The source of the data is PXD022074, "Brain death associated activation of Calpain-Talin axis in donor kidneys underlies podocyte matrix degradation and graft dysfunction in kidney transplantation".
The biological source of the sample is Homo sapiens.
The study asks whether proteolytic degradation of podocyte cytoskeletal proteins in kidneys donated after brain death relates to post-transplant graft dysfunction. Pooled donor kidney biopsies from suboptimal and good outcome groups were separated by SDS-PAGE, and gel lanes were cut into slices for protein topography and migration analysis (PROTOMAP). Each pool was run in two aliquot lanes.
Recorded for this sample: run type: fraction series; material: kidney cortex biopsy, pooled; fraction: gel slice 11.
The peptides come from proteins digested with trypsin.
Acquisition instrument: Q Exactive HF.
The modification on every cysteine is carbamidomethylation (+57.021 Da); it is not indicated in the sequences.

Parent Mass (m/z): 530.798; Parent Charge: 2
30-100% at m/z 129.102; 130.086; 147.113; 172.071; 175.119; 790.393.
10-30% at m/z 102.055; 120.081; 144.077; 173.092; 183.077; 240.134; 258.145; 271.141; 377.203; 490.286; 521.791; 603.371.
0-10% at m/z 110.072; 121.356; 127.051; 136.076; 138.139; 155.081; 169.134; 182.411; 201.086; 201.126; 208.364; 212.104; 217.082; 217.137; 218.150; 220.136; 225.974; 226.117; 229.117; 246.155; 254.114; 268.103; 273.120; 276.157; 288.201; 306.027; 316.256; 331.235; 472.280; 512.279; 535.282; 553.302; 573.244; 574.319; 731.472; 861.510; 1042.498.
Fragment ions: 147.113 y1; 276.157 y2; 377.203 y3; 490.286 y4; 603.371 y5; 731.472 y6; 201.086 b2; 129.102 y1-H2O; 130.086 y1-NH3; 258.145 y2-H2O; 472.280 y4-H2O; 183.077 b2-H2O; 553.302 b5-H2O; 102.055 a1; 173.092 a2; 521.791 precursor-H2O(2+)
Likeliest peptide: EAEKLLTEK
Confidence: 99%
Runners-up: none in contention
Elemental formula: C46H81N11O17; Theoretical neutral mass: 1059.5812 Da; Intensity explained: 49%; Bonds covered: 7 of 8; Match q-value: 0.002; Protein: Tyrosine-protein phosphatase non-receptor type 11 (PTPN11, Q06124); Species: Homo sapiens; Neutral mass: 1059.581 Da; Residues the ladder does not order: E1-A2
Further peaks fit a co-eluting peptide: NGVSEENLAK [z=2] - 172.071 b2; 218.150 y2; 271.141 b3; 331.235 y3; 574.319 y5; 790.393 y7